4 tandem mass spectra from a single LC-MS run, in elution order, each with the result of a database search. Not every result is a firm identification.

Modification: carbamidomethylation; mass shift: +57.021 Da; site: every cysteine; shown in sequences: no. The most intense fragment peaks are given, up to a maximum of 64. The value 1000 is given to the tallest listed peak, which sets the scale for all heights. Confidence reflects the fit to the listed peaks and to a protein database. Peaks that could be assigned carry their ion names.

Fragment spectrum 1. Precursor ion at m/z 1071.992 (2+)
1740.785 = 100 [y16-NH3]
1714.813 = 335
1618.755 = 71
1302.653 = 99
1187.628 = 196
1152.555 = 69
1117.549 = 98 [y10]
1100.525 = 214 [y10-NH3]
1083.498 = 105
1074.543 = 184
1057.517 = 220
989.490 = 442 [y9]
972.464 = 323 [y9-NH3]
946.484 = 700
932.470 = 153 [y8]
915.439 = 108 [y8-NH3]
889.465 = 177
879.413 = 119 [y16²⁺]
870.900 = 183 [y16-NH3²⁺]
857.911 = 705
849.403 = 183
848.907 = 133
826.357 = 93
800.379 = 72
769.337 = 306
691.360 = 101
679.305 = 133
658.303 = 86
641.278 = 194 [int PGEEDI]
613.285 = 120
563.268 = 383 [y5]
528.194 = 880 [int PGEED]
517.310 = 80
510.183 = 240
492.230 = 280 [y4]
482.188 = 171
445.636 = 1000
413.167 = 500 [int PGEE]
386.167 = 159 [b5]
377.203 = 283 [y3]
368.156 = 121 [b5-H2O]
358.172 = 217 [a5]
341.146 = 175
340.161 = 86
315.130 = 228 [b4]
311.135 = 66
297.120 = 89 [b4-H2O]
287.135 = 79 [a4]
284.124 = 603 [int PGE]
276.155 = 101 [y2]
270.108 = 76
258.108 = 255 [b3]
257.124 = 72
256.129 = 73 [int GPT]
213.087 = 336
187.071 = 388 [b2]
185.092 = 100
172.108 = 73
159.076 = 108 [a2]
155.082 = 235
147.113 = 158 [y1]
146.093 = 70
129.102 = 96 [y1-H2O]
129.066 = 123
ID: GEAGAPGEEDIQGPTK[+43.0058]ADTEK
Confidence in the match: leaning, 70%
Close rivals: [+43.0058]-GEAGAPGEEDIQGPTKADTEK (doubtful, 30%)
The site of the modification is ambiguous.

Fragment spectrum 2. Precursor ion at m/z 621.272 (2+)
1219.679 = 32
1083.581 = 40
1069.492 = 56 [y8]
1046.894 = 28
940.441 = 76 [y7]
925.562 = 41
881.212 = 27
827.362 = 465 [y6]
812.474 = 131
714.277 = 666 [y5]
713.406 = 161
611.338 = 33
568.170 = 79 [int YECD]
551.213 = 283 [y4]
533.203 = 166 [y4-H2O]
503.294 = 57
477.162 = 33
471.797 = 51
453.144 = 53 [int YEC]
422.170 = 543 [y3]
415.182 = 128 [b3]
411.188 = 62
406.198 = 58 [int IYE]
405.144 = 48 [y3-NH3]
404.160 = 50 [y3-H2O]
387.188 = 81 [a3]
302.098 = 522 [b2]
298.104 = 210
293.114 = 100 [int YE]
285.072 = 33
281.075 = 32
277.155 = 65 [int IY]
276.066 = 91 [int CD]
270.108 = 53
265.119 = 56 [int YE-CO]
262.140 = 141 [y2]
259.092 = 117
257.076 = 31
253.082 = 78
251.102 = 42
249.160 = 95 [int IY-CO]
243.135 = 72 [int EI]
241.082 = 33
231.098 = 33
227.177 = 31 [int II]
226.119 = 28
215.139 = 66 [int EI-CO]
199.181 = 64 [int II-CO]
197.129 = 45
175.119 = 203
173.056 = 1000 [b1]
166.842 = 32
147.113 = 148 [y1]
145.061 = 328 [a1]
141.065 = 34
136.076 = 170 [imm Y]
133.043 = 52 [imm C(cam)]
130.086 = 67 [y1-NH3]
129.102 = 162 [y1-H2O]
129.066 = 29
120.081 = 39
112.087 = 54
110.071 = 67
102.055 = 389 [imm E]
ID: [+43.0058]-EEIIYECDK
Confidence in the match: confident, 99%

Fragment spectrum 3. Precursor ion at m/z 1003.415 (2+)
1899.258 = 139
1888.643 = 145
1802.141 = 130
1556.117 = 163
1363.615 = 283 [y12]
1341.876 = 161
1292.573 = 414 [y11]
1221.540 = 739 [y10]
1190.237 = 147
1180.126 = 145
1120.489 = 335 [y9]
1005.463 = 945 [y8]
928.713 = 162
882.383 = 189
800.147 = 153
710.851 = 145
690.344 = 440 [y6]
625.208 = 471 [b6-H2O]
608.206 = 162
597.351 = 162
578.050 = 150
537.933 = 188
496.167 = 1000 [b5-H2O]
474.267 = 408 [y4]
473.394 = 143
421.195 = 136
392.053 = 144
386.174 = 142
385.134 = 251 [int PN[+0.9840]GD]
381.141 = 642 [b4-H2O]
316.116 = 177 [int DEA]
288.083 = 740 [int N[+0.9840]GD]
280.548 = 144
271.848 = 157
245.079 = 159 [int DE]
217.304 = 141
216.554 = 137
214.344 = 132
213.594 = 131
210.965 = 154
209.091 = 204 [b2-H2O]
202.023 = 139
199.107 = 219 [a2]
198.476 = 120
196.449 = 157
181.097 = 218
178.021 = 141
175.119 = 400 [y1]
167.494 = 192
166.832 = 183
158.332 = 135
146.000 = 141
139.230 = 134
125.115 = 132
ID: EPN[+0.9840]GDEAATDWESEGLER
Confidence in the match: fairly confident, 90%

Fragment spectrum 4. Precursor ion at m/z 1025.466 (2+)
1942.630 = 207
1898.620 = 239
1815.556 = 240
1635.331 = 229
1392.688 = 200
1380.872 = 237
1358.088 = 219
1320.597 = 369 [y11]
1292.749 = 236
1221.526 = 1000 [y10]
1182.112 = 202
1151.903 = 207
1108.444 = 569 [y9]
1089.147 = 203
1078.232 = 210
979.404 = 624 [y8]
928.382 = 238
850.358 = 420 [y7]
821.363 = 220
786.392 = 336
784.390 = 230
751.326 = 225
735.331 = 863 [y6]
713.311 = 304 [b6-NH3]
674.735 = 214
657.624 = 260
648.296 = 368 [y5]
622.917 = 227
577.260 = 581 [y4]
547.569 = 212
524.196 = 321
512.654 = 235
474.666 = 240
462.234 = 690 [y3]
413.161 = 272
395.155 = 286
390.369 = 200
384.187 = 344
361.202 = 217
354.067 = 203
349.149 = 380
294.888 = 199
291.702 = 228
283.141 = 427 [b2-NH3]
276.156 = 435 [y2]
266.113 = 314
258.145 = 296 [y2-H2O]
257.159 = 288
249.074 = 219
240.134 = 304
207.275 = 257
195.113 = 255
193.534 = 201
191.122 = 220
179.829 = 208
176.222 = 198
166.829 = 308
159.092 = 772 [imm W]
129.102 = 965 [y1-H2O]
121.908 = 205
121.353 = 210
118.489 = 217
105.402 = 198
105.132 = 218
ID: [+43.0058]-KQEETAVLEEDSADWEK
Confidence in the match: confident, 98%

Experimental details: Taxon: Homo sapiens. Conditions of this sample: clinical group: histologically normal; time: adult; material: adrenal gland; extract: basic reversed-phase peptide fractionation; method: basic reversed-phase fractionation, LTQ Orbitrap Velos; fraction: 33. The protease here was trypsin. Tandem mass spectra were obtained by HCD.